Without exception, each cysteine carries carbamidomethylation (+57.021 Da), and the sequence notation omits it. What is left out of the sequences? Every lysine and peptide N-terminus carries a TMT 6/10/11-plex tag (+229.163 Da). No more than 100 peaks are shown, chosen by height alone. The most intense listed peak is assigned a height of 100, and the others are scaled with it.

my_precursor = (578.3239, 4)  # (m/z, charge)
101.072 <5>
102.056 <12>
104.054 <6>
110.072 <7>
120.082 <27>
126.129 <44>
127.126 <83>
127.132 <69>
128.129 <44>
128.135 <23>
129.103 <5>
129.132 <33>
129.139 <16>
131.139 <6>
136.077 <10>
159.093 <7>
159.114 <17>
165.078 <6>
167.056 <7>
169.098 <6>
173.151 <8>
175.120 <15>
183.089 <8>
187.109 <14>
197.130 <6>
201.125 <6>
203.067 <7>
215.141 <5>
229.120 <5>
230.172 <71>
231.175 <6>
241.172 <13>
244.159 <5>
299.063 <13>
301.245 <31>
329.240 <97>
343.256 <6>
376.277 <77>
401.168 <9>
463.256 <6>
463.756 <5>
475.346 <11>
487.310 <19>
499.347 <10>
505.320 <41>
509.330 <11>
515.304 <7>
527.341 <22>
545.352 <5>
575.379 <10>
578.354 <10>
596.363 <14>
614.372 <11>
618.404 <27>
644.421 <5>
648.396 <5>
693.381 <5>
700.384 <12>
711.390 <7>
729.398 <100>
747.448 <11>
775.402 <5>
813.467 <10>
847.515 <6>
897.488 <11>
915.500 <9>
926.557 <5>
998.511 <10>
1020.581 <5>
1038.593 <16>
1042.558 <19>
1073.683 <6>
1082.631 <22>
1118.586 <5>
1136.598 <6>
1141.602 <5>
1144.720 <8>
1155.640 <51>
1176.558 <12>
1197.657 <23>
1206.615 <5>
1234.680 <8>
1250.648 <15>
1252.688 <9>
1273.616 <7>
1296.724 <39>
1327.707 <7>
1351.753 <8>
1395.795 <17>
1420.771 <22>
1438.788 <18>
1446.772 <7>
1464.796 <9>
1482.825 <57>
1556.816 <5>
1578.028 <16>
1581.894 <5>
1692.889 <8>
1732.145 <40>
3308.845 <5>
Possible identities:
- VPTSDVSVVDLTVELEK with a sodium ion in place of a proton (+21.982 Da) (unlocalised) - 90%
Protein match: Glyceraldehyde-3-phosphate dehydrogenase (gapA, Q0K700) | Location: 234-250
Interpreted peaks: 102.056 -> immonium E, 126.129 -> tag reporter, 127.126 -> tag reporter, 127.132 -> tag reporter, 128.129 -> tag reporter, 128.135 -> tag reporter, 129.132 -> tag reporter, 129.139 -> tag reporter, 131.139 -> tag reporter, 159.114 -> int VS-CO, 169.098 -> int VS-H2O, 187.109 -> int VS, 197.130 -> int LT-H2O, 201.125 -> int TV, 203.067 -> int SD, 215.141 -> int LT, 229.120 -> int VE, 230.172 -> tag ion, 231.175 -> tag ion+i, 244.159 -> y2-H2O^2, 301.245 -> a1, 329.240 -> b1, 376.277 -> y1, 401.168 -> int PTSD, 487.310 -> y2-H2O, 499.347 -> a3, 505.320 -> y2, 509.330 -> b3-H2O, 527.341 -> b3, 596.363 -> b4-H2O, 614.372 -> b4, 618.404 -> y3, 711.390 -> b5-H2O, 729.398 -> b5, 747.448 -> y4, 897.488 -> b7-H2O, 915.500 -> b7, 1155.640 -> parent^2, 1197.657 -> y8, 1250.648 -> b10, 1296.724 -> y9, 1395.795 -> y10, 1446.772 -> b12-H2O, 1482.825 -> y11, 1581.894 -> y12, 1692.889 -> b14

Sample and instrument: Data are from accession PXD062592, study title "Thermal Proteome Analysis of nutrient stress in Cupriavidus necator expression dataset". This one is from Cupriavidus necator H16. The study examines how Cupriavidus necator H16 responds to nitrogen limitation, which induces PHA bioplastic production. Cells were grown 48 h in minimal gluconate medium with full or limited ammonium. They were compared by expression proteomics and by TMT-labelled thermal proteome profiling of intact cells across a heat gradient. Protease used: trypsin. Instrument | Q Exactive. Fragment m/z values are singly charged equivalents where a charge could be assigned, and as recorded otherwise.